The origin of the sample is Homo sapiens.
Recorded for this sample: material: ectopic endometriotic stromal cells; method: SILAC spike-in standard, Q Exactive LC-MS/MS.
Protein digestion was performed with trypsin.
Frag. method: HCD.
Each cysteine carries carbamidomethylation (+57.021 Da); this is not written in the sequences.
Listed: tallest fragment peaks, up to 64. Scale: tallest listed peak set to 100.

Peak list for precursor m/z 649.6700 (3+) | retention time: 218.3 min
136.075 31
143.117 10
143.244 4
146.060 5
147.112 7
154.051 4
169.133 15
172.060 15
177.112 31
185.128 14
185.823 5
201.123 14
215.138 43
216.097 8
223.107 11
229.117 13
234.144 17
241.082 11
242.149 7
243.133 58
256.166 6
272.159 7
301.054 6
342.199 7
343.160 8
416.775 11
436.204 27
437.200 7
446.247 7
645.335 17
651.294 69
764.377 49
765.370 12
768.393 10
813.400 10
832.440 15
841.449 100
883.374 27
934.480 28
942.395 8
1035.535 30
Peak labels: {"y6": 651.29, "b2": 243.13, "y7": 764.38, "a2": 215.14, "y10": 1035.54, "y9": 934.48, "y4": 436.20, "y2": 234.14, "internal VT": 201.12, "internal Q(deam)V": 229.12, "b7": 813.40, "internal SQ": 216.10, "internal LDN": 343.16, "y1": 147.11, "internal TGL": 272.16, "b3": 342.20}
Top candidate: LQ(deam)VELDNVTGLLSQSDSK (very high)
Calculated mass: 1945.9844 Da
Precursor error: +1.9 ppm
Matched intensity: 50%
Backbone bonds with an ion: 10 of 17
Source protein: Myosin-9 (MYH9, P35579)
Position in protein: 1278-1295
Organism: Homo sapiens
Precursor neutral mass: 1945.988 Da
Residues the ladder does not order: L1-Q2, E4-N7, G10-L11, S13-Q14, S15-D16